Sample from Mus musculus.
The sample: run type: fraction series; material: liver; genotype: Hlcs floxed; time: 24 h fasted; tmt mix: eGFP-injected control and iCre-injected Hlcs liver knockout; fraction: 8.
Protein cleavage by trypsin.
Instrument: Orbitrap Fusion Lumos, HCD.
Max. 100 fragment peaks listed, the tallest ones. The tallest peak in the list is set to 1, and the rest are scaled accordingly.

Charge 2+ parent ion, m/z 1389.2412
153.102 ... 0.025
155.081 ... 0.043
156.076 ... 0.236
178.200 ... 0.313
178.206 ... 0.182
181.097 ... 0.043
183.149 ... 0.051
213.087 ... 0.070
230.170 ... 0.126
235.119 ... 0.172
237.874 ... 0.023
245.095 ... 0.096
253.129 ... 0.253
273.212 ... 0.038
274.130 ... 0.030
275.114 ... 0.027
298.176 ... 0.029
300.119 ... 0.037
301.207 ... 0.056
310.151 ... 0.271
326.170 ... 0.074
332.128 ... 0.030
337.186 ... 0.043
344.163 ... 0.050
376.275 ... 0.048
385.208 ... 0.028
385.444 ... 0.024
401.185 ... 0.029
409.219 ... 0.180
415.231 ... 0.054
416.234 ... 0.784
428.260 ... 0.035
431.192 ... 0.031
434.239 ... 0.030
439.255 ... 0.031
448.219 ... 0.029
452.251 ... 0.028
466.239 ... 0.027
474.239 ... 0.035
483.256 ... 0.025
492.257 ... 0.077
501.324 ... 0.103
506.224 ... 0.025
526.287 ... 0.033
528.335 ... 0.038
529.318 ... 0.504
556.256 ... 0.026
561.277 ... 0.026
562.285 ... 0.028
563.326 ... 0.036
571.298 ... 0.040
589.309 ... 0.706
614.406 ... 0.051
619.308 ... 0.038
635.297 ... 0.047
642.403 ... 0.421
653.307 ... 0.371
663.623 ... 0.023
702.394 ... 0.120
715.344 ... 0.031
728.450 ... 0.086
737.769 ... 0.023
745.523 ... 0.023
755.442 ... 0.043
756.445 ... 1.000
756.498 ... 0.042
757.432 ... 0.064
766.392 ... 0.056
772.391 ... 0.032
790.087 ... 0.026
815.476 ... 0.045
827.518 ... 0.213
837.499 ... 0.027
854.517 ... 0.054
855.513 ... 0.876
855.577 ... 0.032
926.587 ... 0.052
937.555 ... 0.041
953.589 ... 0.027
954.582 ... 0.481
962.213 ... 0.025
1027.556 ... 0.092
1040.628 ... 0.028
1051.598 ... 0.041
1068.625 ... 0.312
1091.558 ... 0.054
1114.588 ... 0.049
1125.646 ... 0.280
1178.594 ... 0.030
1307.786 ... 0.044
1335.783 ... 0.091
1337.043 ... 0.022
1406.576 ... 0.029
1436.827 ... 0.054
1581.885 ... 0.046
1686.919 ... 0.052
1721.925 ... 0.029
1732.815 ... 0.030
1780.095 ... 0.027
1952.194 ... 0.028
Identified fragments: [(156.076, "y1 +H"), (253.129, "y2 +P"), (310.151, "y3 +G"), (409.219, "y4 +V"), (556.256, "y5 +M(+15.99)"), (653.307, "y6 +P"), (766.392, "y7 +L"), (1091.558, "y10 +PDI"), (1178.594, "y11 +S"), (301.207, "b1 +(+229.16)-A"), (416.234, "b2 +D"), (529.318, "b3 +I"), (642.403, "b4 +I"), (756.445, "b5 +N"), (855.513, "b6 +V"), (954.582, "b7 +V"), (1068.625, "b8 +N"), (1125.646, "b9 +G"), (1335.783, "b11 +PI"), (1436.827, "b12 +T"), (1686.919, "b14 +YS"), (235.119, "y2-H2O"), (492.257, "y5-CH4SO"), (589.309, "y6-CH4SO"), (702.394, "y7-CH4SO"), (815.476, "y8-CH4SO"), (1027.556, "y10-CH4SO"), (1114.588, "y11-CH4SO"), (837.499, "b6-H2O"), (937.555, "b7-NH3"), (1051.598, "b8-NH3"), (1581.885, "b13-H2O"), (273.212, "a1"), (501.324, "a3"), (614.406, "a4"), (728.450, "a5"), (827.518, "a6"), (926.587, "a7"), (1040.628, "a8"), (1307.786, "a11"), (155.081, "int(GP)"), (213.087, "int(PD)"), (245.095, "int(PM(+15.99))"), (300.119, "int(SPD)"), (326.170, "int(PDI)"), (344.163, "int(PM(+15.99)V)"), (401.185, "int(PM(+15.99)VG)"), (439.255, "int(PDIL)"), (562.285, "int(PITYS)"), (230.170, "whole tag")]
Likeliest peptide: (+229.16)-ADIINVVNGPITYSPDILPM(+15.99)VGPH
P(correct): 0.99
PTMs: a TMT 6/10/11-plex tag on the N-terminus and oxidation on M20
Chemical formula: C123[13C]4H202N29[15N]O37S
Error: +0.2 ppm
Share of listed intensity explained: 81%
Bonds covered: 20 of 23
Protein match: Dimethylglycine dehydrogenase, mitochondrial (Dmgdh, Q9DBT9)
Taxon: Mus musculus
Residues whose order the peaks leave open: P10-I11, P15-I17